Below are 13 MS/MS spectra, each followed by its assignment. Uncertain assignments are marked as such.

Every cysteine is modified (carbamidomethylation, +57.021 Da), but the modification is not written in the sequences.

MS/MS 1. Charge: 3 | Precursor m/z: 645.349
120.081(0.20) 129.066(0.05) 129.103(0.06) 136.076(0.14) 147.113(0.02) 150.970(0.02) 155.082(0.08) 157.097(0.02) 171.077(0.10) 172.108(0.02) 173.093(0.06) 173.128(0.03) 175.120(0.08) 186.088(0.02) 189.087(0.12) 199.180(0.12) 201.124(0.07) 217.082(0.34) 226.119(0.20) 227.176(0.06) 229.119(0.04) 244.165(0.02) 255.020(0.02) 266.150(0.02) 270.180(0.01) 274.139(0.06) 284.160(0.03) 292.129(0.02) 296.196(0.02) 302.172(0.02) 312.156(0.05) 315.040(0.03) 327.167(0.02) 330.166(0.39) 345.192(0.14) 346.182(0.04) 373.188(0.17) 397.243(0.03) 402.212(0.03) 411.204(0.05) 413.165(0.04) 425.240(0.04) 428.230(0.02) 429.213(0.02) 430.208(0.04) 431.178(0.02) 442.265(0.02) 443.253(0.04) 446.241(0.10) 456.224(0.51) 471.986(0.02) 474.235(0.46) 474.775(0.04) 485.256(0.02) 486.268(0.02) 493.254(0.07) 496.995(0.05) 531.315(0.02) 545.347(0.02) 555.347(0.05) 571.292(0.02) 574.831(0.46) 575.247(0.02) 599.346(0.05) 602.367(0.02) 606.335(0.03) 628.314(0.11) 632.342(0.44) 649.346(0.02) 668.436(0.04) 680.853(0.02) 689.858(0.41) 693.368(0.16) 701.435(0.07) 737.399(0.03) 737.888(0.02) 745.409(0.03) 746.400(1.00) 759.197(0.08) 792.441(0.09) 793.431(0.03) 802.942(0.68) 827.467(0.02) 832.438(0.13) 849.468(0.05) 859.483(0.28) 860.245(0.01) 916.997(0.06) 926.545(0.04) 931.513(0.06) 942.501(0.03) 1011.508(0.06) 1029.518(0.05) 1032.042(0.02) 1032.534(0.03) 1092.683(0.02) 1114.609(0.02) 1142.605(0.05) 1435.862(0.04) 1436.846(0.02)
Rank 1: TDLLLDDSLVSIFGNRR [99%]
Measured neutral mass: 1933.025 Da
Peak annotations:
175.120	y1
849.468	y7
425.240	y7++
474.775	y8++
531.315	y9++
574.831	y10++
632.342	y11++
689.858	y12++
746.400	y13++
802.942	y14++
859.483	y15++
916.997	y16++
217.082	b2
330.166	b3
443.253	b4
485.256	y4-NH3
745.409	y6-NH3
832.438	y7-NH3
931.513	y8-NH3
680.853	y12-H2O++
737.399	y13-H2O++
737.888	y13-NH3++
312.156	b3-H2O
189.087	a2
302.172	a3
173.128	int. SL-CO
199.180	int. LL-CO
201.124	int. SL
227.176	int. LL
229.119	int. DL
431.178	int. LDDS
120.081	imm. F

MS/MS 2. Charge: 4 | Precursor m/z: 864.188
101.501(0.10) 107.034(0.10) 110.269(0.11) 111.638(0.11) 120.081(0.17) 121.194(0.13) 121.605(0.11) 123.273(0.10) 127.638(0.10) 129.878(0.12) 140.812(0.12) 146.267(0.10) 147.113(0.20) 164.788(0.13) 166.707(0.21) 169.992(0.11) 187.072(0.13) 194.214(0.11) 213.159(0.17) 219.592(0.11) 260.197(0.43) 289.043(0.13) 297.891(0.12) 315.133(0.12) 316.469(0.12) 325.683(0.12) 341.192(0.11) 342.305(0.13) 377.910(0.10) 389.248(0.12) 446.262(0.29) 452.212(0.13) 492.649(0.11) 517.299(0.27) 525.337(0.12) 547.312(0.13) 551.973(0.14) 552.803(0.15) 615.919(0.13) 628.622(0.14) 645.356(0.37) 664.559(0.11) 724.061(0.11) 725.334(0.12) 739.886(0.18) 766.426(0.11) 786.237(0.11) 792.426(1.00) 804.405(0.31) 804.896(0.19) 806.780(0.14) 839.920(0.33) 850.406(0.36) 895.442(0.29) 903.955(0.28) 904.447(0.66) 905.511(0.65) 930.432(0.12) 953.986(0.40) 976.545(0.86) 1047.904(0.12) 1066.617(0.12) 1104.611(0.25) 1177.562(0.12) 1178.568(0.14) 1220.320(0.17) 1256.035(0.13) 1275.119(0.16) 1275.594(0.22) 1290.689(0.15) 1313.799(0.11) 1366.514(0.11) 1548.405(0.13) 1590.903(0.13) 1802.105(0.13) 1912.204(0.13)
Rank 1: VLLQANRDPDAGIDEAQ[+0.9840]VEQDAQALFQAGELK [65%]; or VLLQANRDPDAGIDEAQVEQ[+0.9840]DAQALFQAGELK [20%]; or VLLQANRDPDAGIDEAQVEQDAQALFQAGELK via the M+1 peak [5%]
Measured neutral mass: 3452.723 Da
Peak annotations, taking the likeliest candidate:
147.113	y1
260.197	y2
446.262	y4
517.299	y5
645.356	y6
792.426	y7
905.511	y8
976.545	y9
1104.611	y10
552.803	y10++
1290.689	y12
213.159	b2
525.337	b5
739.886	b14++
804.405	b15++
839.920	b16++
904.447	b17++
953.986	b18++
1275.119	b24++
389.248	b7-H2O++
895.442	b17-H2O++
187.072	int. DA
315.133	int. QDA
120.081	imm. F

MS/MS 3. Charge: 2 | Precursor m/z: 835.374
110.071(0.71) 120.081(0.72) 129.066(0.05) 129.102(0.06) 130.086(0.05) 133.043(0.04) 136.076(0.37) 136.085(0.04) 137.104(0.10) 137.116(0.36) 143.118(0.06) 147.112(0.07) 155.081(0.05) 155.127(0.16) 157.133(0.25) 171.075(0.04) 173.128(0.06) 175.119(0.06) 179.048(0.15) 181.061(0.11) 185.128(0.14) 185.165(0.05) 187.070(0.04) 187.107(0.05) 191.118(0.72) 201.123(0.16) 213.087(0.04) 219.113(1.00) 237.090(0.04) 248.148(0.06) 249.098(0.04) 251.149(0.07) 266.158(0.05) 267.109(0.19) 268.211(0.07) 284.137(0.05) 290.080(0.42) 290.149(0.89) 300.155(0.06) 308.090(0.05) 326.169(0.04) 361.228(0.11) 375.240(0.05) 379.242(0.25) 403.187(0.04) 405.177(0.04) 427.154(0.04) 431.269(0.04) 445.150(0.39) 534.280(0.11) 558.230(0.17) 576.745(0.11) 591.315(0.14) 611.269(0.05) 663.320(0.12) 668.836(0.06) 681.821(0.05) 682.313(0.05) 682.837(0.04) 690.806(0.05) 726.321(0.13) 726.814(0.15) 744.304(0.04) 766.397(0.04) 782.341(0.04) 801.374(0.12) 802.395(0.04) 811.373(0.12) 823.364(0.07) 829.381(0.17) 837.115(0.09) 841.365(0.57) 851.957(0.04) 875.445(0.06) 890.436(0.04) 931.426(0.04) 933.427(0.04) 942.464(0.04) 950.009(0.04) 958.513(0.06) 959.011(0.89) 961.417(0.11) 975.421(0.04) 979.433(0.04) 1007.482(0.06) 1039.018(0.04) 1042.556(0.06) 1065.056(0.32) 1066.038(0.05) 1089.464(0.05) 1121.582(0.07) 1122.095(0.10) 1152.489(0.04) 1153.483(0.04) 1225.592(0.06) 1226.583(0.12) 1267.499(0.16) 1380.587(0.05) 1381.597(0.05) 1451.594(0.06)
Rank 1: AFAIDSSHPWLHEC [99%]
Measured neutral mass: 1668.733 Da
Peak annotations:
179.048	y1
308.090	y2
445.150	y3
558.230	y4
744.304	y5
841.365	y6
1152.489	y9
576.745	y9++
1267.499	y10
1380.587	y11
690.806	y11++
726.321	y12++
219.113	b2
290.149	b3
829.381	b8
1225.592	b11
681.821	b12++
290.080	y2-H2O
823.364	y6-H2O
811.373	b8-H2O
191.118	a2
157.133	int. AI-CO
185.128	int. AI
249.098	int. HE-H2O
251.149	int. LH
267.109	int. HE
284.137	int. PW
300.155	int. AID
427.154	int. DSSH
534.280	int. HPWL
663.320	int. PWLHE
110.071	imm. H
120.081	imm. F
133.043	imm. C(cam)
1153.483	y9 isotope
1381.597	y11 isotope

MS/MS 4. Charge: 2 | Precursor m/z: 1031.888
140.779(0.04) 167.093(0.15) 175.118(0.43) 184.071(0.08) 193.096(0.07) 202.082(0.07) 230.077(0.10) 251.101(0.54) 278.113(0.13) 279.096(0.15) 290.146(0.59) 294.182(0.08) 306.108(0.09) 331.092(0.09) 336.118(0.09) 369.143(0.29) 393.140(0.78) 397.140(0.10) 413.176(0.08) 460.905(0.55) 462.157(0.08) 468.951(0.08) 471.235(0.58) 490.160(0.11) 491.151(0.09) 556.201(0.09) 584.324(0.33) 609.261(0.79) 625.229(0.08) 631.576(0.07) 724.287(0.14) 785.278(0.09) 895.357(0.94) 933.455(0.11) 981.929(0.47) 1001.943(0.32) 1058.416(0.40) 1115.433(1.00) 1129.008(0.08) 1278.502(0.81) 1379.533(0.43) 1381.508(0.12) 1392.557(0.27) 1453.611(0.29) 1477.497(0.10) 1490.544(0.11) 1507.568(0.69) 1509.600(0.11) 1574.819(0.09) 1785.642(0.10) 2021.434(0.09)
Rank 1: DYGGYN[+0.9840]NYGYGNDGFDDR [85%]; or DYGGYNN[+0.9840]YGYGNDGFDDR [10%]
Too few site-determining ions to place the modification firmly.
Measured neutral mass: 2061.761 Da
Peak annotations, taking the likeliest candidate:
175.118	y1
290.146	y2
609.261	y5
724.287	y6
895.357	y8
1058.416	y9
1115.433	y10
1278.502	y11
1507.568	y13
279.096	b2
336.118	b3
393.140	b4
556.201	b5
785.278	b7
1490.544	y13-NH3
251.101	a2
202.082	int. N[+0.9840]N-CO
230.077	int. N[+0.9840]N
278.113	int. NY

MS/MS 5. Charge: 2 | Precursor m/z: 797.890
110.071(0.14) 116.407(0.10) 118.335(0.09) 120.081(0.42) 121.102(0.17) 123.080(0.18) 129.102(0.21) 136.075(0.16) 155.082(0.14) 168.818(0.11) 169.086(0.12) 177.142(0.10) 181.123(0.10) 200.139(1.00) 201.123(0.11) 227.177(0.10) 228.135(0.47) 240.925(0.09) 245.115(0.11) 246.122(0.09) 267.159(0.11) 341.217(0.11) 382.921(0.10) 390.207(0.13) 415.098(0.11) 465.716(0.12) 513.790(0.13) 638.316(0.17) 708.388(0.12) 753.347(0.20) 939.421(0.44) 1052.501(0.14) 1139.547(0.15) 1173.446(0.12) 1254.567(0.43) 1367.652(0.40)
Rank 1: NLLDSLWDTFQN[+0.9840]K [60%]; or NLLDSLWDTFQ[+0.9840]NK [40%]
Too few site-determining ions to place the modification firmly.
Measured neutral mass: 1593.765 Da
Peak annotations, taking the likeliest candidate:
638.316	y5
753.347	y6
939.421	y7
1052.501	y8
1139.547	y9
1254.567	y10
1367.652	y11
228.135	b2
341.217	b3
129.102	y1-H2O
245.115	y2-NH3
200.139	a2
201.123	int. SL
227.177	int. LL
120.081	imm. F

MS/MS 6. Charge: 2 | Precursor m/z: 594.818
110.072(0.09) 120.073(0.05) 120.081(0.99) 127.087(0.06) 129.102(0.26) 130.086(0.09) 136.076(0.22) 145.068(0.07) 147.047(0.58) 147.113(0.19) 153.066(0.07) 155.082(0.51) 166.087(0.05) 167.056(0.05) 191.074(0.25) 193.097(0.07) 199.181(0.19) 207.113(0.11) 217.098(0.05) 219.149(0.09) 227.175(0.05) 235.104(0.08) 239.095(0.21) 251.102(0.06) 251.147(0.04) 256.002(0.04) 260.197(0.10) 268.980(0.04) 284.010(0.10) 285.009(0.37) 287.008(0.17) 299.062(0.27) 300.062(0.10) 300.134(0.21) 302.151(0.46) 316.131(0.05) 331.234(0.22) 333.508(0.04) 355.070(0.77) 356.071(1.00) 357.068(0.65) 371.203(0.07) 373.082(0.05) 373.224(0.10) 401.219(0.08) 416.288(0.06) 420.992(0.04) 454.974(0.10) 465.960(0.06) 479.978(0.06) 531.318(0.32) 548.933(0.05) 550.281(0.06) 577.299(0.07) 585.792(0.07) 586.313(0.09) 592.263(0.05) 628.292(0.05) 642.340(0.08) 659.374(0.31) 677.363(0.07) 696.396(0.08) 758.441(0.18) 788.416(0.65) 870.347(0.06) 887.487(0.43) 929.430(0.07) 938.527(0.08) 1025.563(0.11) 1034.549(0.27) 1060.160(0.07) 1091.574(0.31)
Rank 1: PGFVEQAEALK [99%]
Measured neutral mass: 1187.621 Da
Peak annotations:
147.113	y1
260.197	y2
331.234	y3
531.318	y5
659.374	y6
788.416	y7
887.487	y8
1034.549	y9
1091.574	y10
155.082	b2
302.151	b3
401.219	b4
929.430	b9
129.102	y1-H2O
130.086	y1-NH3
642.340	y6-NH3
127.087	a2
373.224	a4
120.081	imm. F

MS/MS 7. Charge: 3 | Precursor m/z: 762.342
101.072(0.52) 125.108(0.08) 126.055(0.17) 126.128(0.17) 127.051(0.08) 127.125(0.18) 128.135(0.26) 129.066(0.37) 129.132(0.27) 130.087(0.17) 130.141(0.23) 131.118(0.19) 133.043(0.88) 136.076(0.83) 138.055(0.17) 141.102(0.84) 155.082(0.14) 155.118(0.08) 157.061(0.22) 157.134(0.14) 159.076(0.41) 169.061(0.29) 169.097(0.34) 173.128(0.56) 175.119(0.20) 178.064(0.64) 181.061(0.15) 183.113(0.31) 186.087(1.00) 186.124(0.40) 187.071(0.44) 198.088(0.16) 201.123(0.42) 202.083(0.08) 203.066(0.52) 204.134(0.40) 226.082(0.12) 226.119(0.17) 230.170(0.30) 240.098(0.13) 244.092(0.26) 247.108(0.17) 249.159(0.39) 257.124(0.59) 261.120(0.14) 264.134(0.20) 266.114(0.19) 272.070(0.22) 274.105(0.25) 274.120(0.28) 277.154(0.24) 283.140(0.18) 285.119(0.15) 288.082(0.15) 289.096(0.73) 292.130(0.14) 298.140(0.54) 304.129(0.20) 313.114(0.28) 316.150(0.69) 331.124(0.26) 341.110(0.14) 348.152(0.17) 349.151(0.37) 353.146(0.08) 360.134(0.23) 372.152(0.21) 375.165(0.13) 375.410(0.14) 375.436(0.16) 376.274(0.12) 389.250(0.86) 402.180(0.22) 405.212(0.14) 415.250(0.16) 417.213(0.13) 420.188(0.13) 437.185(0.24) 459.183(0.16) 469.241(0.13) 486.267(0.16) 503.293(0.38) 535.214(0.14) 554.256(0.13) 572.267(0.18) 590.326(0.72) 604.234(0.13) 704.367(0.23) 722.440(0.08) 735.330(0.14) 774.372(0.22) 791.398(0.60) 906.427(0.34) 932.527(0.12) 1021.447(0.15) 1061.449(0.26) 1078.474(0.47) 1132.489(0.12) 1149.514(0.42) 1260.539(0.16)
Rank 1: LSDAGQYLCQAGDDSNSNKKN [99%]
Measured neutral mass: 2284.004 Da
Peak annotations:
389.250	y3
503.293	y4
590.326	y5
704.367	y6
791.398	y7
906.427	y8
1021.447	y9
1078.474	y10
1149.514	y11
201.123	b2
316.150	b3
572.267	b6
735.330	b7
486.267	y4-NH3
774.372	y7-NH3
1061.449	y10-NH3
1132.489	y11-NH3
1260.539	y12-NH3
183.113	b2-H2O
298.140	b3-H2O
554.256	b6-H2O
173.128	a2
244.092	int. DAG
257.124	int. AGQ
274.105	int. SDA
288.082	int. GDD
331.124	int. SDAG
349.151	int. GQY
360.134	int. CQA
372.152	int. DAGQ
402.180	int. LCQ
405.212	int. QYL
420.188	int. AGQY
437.185	int. YLC
101.072	imm. Q
133.043	imm. C(cam)
136.076	imm. Y

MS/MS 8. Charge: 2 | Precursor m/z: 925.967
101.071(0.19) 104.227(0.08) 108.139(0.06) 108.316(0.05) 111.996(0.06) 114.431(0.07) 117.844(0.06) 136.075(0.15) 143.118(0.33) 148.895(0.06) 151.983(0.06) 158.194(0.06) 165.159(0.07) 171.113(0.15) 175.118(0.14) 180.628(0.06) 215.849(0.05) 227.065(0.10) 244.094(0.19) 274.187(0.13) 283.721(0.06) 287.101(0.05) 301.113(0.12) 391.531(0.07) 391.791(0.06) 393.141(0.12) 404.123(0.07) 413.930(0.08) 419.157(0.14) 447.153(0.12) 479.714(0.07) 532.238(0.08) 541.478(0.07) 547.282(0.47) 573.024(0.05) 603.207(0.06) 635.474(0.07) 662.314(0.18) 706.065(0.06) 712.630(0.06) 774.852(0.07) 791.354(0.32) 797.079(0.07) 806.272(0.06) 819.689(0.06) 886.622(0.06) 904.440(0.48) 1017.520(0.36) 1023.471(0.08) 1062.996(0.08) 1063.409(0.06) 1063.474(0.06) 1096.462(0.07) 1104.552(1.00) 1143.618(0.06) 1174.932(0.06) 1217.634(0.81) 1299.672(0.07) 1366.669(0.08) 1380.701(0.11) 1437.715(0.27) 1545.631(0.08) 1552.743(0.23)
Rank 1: GIQDGYLSLLQ[+0.9840]DSGEVR [99%]
Measured neutral mass: 1849.919 Da
Peak annotations:
175.118	y1
274.187	y2
547.282	y5
662.314	y6
791.354	y7
904.440	y8
1017.520	y9
1104.552	y10
1217.634	y11
1380.701	y12
1437.715	y13
1552.743	y14
171.113	b2
143.118	a2
244.094	int. QD
301.113	int. QDG
101.071	imm. Q
136.075	imm. Y

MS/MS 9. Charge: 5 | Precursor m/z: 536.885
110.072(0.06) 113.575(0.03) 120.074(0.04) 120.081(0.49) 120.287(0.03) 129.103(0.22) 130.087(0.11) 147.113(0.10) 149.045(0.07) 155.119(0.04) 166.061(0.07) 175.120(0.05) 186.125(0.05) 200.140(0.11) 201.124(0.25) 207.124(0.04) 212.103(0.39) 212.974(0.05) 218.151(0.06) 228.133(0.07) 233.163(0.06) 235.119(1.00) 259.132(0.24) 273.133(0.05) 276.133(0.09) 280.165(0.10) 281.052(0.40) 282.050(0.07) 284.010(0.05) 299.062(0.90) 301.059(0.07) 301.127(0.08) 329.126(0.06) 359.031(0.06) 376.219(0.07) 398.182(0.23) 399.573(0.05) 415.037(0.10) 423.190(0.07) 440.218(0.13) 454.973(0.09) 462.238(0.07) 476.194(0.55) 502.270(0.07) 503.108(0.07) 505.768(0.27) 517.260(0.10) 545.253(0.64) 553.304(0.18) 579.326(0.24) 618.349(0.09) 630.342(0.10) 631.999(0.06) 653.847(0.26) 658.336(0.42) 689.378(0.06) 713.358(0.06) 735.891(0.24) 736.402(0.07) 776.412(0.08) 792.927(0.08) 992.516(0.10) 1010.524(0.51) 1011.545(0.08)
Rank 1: PHYFLPNLDLFQGKPHSALESAAK [99%]
Measured neutral mass: 2679.389 Da
Peak annotations:
147.113	y1
218.151	y2
376.219	y4
618.349	y6
689.378	y7
776.412	y8
1010.524	y10
505.768	y10++
735.891	y14++
235.119	b2
398.182	b3
545.253	b4
273.133	b4++
658.336	b5
129.103	y1-H2O
130.087	y1-NH3
200.140	y2-H2O
201.124	y2-NH3
992.516	y10-H2O
653.847	y13-NH3++
207.124	a2
517.260	a4
630.342	a5
186.125	int. GK
212.103	int. PN
228.133	int. NL
276.133	int. FQ
440.218	int. PNLD
110.072	imm. H
120.081	imm. F

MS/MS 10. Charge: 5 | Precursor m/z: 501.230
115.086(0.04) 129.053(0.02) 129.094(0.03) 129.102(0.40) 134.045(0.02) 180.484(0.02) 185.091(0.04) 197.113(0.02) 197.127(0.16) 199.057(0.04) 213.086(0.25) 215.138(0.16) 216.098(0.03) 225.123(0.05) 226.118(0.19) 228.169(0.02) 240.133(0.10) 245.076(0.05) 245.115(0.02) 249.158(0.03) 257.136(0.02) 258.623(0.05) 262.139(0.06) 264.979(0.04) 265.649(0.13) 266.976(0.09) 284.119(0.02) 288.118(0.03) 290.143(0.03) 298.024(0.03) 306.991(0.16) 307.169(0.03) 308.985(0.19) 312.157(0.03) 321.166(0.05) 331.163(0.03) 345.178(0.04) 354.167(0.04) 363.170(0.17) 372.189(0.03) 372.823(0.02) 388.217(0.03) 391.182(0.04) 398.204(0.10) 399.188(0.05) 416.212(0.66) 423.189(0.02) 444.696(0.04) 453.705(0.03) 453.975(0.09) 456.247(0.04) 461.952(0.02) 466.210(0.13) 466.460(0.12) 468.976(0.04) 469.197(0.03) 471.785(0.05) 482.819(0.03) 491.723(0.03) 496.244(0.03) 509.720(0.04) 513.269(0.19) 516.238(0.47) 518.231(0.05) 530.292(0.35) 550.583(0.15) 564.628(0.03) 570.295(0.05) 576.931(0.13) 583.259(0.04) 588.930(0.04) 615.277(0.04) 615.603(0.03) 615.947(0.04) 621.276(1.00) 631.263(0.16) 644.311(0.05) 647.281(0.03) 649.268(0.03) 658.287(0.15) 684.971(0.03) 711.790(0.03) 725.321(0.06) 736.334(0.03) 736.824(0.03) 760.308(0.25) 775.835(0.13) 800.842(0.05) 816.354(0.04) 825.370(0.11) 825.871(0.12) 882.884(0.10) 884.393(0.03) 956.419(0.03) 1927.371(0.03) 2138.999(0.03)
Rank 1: KTDAPQPDVKEEEEEKEEEKD [99%]
Measured neutral mass: 2501.114 Da
Peak annotations:
134.045	y1
262.139	y2
391.182	y3
649.268	y5
453.705	y7++
518.231	y8++
711.790	y11++
775.835	y12++
825.370	y13++
550.583	y13+++
882.884	y14++
588.930	y14+++
621.276	y15+++
345.178	b3
416.212	b4
513.269	b5
257.136	b5++
321.166	b6++
245.115	y2-NH3
631.263	y5-H2O
444.696	y7-H2O++
509.720	y8-NH3++
398.204	b4-H2O
399.188	b4-NH3
496.244	b5-NH3
312.157	b6-H2O++
388.217	a4
288.118	int. TDA
825.871	y13++ isotope

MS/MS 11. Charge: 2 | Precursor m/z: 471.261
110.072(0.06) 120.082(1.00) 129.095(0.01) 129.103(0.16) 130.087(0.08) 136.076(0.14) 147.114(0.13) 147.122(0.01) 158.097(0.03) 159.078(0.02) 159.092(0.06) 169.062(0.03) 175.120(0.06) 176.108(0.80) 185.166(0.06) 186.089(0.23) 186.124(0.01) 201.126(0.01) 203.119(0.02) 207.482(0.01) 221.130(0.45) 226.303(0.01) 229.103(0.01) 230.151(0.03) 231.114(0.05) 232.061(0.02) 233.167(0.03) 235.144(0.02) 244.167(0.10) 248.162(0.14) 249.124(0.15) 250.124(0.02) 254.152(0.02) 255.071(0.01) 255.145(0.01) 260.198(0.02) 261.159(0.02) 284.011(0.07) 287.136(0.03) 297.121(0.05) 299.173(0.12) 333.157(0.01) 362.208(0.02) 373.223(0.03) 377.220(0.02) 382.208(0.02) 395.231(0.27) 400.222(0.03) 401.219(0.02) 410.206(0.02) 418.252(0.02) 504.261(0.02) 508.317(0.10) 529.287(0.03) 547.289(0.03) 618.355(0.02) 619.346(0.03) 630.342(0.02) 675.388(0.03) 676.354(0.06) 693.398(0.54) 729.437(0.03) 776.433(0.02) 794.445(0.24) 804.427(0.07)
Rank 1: FTGQIFTK [99%]
Measured neutral mass: 940.507 Da
Peak annotations:
147.114	y1
248.162	y2
395.231	y3
508.317	y4
693.398	y6
794.445	y7
249.124	b2
547.289	b5
129.103	y1-H2O
130.087	y1-NH3
230.151	y2-H2O
377.220	y3-H2O
619.346	y5-NH3
675.388	y6-H2O
776.433	y7-H2O
231.114	b2-H2O
676.354	b6-H2O
221.130	a2
159.078	int. TG
186.089	int. GQ
233.167	int. IF-CO
261.159	int. IF
287.136	int. TGQ
299.173	int. GQI
362.208	int. IFT
400.222	int. TGQI
120.082	imm. F

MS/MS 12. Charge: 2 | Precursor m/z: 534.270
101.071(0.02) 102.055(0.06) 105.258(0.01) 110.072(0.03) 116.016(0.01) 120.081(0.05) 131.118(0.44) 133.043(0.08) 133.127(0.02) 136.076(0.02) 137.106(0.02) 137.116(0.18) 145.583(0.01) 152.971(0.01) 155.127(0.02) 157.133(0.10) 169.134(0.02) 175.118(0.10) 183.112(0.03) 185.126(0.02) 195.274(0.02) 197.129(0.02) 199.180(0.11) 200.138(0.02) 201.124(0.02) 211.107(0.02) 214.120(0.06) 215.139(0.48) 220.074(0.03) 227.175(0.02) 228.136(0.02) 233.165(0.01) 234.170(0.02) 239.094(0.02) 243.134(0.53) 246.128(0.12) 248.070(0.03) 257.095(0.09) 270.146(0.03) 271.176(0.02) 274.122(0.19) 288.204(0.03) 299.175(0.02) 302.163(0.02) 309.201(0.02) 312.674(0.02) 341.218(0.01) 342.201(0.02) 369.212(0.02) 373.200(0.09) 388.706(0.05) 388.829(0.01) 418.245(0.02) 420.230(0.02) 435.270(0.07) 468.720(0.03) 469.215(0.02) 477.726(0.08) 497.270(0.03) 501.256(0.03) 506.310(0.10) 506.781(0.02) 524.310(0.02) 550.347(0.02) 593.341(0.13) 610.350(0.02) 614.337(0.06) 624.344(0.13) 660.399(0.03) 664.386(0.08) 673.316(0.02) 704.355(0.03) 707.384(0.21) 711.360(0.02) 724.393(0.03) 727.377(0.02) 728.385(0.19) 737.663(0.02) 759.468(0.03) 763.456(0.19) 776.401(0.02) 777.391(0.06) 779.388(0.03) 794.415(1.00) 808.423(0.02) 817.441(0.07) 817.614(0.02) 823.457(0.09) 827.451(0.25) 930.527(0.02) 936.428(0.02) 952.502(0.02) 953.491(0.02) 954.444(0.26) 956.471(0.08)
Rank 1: LCSNSAFLR [99%]
Measured neutral mass: 1066.525 Da
Peak annotations:
175.118	y1
288.204	y2
435.270	y3
506.310	y4
593.341	y5
707.384	y6
794.415	y7
954.444	y8
477.726	y8++
274.122	b2
271.176	y2-NH3
418.245	y3-NH3
776.401	y7-H2O
777.391	y7-NH3
388.706	y7-H2O++
936.428	y8-H2O
468.720	y8-H2O++
469.215	y8-NH3++
246.128	a2
120.081	imm. F
133.043	imm. C(cam)

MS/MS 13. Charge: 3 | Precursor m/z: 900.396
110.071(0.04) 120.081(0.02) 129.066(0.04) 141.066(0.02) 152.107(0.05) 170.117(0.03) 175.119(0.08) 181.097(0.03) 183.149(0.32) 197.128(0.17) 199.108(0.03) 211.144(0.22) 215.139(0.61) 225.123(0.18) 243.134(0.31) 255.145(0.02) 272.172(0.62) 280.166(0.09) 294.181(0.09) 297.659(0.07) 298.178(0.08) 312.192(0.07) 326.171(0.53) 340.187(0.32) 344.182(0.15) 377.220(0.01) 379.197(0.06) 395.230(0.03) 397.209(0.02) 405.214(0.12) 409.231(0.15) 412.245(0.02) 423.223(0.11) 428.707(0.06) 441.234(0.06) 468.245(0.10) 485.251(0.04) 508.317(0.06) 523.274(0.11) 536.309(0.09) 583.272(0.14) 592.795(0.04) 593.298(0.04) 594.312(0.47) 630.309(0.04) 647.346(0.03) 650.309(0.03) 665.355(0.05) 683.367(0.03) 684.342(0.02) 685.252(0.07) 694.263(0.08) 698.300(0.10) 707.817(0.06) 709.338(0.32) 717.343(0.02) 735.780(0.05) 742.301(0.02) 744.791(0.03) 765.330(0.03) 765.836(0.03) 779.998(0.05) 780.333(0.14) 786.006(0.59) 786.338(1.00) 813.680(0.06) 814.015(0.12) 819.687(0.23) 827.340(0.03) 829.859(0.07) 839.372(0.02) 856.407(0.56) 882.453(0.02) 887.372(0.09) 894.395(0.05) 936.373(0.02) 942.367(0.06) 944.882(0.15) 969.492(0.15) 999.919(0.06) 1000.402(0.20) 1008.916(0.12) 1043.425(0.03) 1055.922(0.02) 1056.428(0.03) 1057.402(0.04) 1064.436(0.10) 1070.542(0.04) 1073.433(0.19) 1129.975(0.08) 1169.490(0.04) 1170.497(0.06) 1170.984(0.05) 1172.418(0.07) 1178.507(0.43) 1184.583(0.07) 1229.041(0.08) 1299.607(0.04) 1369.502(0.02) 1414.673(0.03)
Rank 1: ELTPLEQDDEDDDNTLFDANHPR [99%]
Measured neutral mass: 2698.166 Da
Peak annotations:
175.119	y1
272.172	y2
409.231	y3
523.274	y4
594.312	y5
297.659	y5++
709.338	y6
856.407	y7
428.707	y7++
969.492	y8
485.251	y8++
1070.542	y9
1184.583	y10
592.795	y10++
1299.607	y11
650.309	y11++
707.817	y12++
765.330	y13++
829.859	y14++
887.372	y15++
944.882	y16++
1008.916	y17++
1073.433	y18++
1129.975	y19++
1178.507	y20++
786.006	y20+++
819.687	y21+++
243.134	b2
344.182	b3
441.234	b4
683.367	b6
255.145	y2-NH3
839.372	y7-NH3
936.373	y16-NH3++
1000.402	y17-NH3++
1064.436	y18-H2O++
1169.490	y20-H2O++
225.123	b2-H2O
326.171	b3-H2O
423.223	b4-H2O
536.309	b5-H2O
665.355	b6-H2O
215.139	a2
894.395	p-H2O+++
181.097	int. TP-H2O
183.149	int. PL-CO
199.108	int. TP
211.144	int. PL
294.181	int. LTP-H2O
312.192	int. LTP
340.187	int. PLE
468.245	int. PLEQ
583.272	int. PLEQD
698.300	int. PLEQDD
110.071	imm. H
120.081	imm. F
593.298	y10++ isotope
765.836	y13++ isotope
786.338	y20+++ isotope

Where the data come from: This sample is of Homo sapiens origin. Ion dissociation was performed by HCD.